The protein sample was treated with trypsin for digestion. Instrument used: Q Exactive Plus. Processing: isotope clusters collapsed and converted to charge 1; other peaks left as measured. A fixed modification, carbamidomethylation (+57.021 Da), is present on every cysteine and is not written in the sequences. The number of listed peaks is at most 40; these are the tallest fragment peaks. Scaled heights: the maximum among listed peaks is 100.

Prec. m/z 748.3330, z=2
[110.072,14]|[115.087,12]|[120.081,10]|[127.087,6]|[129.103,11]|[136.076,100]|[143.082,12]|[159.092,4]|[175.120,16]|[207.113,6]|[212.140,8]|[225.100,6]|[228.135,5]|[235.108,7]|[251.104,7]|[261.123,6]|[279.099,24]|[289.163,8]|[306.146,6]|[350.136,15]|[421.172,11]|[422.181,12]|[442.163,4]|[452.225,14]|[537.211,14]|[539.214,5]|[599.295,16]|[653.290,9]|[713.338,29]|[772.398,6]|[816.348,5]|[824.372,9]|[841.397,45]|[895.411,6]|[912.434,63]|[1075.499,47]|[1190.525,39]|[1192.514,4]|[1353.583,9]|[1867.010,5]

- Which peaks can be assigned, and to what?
  a2 = 115.087, immonium F = 120.081, immonium Y = 136.076, b2 = 143.082, y1 = 175.120, internal AY-CO = 207.113, internal AY = 235.108, internal YD-CO = 251.104, internal YD = 279.099, y2 = 289.163, b3 = 306.146, internal AYD = 350.136, b4 = 421.172, internal YDY = 442.163, y3 = 452.225, y4 = 599.295, y5 = 713.338, y6-NH3 = 824.372, y6 = 841.397, y7-NH3 = 895.411, y7 = 912.434, y8 = 1075.499, y9 = 1190.525, y10 = 1353.583

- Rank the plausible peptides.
  1. AAYDYAQNFYNR 99%

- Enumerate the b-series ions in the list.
  b2, b3 and b4.